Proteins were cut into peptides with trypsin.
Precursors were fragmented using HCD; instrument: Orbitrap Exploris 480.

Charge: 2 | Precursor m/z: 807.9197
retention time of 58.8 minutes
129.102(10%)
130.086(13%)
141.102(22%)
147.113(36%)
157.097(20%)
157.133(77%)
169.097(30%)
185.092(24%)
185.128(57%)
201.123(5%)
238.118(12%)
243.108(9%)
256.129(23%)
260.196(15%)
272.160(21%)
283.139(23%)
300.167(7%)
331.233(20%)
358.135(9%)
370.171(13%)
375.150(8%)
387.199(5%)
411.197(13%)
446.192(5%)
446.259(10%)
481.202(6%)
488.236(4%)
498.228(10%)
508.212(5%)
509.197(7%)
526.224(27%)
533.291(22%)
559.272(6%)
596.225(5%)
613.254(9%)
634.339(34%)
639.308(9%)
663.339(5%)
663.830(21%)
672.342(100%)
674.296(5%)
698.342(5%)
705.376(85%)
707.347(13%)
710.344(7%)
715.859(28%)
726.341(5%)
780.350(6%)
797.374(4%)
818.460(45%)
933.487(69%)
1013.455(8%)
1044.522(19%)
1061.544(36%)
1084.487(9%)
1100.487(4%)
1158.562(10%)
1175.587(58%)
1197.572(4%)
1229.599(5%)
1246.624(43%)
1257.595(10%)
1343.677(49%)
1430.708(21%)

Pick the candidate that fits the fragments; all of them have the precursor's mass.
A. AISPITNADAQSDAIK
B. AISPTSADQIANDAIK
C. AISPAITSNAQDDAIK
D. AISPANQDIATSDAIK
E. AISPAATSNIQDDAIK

AISPANQDIATSDAIK, option D. Ion types: b and y; matched: 12 for A, 11 for B, 12 for C, 19 for D and 12 for E.

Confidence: 0.99
Annotated peaks:
147.11 y1
260.20 y2
331.23 y3
446.26 y4
533.29 y5
634.34 y6
705.38 y7
818.46 y8
933.49 y9
1061.54 y10
1175.59 y11
1246.62 y12
1343.68 y13
672.34 y13++
1430.71 y14
715.86 y14++
185.13 b2
272.16 b3
797.37 b8
129.10 y1-H2O
130.09 y1-NH3
1044.52 y10-NH3
1158.56 y11-NH3
1229.60 y12-NH3
663.34 y13-H2O++
663.83 y13-NH3++
707.35 y14-NH3++
780.35 b8-NH3
157.13 a2
141.10 int(PA-CO)
157.10 int(SP-CO)
169.10 int(PA)
185.09 int(SP)
201.12 int(IS)
238.12 int(SPA-H2O)
243.11 int(NQ)
256.13 int(SPA)
283.14 int(PAN)
358.14 int(NQD)
370.17 int(SPAN)
375.15 int(ATSD)
411.20 int(PANQ)
526.22 int(PANQD)
639.31 int(PANQDI)